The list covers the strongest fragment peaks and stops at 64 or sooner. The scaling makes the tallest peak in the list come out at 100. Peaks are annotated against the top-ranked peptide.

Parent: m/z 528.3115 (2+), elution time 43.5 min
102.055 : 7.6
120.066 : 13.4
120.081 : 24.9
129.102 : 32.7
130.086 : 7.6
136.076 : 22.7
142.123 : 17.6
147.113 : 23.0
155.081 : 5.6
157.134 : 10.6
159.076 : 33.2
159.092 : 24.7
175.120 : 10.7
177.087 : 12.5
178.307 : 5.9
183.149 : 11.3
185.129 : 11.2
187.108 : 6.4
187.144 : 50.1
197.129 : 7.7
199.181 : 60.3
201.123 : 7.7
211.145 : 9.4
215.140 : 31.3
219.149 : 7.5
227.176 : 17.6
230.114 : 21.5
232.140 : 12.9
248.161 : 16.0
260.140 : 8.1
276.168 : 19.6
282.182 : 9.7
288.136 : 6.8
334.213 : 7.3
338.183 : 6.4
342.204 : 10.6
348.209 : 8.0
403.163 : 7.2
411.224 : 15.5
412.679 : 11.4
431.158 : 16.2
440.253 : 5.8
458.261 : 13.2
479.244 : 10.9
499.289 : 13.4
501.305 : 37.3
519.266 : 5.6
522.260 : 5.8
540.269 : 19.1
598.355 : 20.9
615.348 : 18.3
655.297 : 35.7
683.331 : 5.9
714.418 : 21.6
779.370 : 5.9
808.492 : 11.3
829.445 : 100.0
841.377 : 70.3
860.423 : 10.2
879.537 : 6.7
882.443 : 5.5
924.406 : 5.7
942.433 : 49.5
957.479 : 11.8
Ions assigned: 147.113 is y1+ +K, 501.305 is y5+, 615.348 is y6+ +N, 714.418 is y7+ +V, 829.445 is y8+ +D, 227.176 is b2+ +IL, 342.204 is b3+ +D, 129.102 is y1-H2O+, 130.086 is y1-NH3+, 199.181 is a2+
Putative peptide: ILDVNPSGIK
Conf.: 99%
Formula: C47H82N12O15; Share of listed intensity explained: 29%; Measured neutral mass: 1054.608 Da

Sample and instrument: The protease used was trypsin. Spectra were acquired on Orbitrap Fusion Lumos.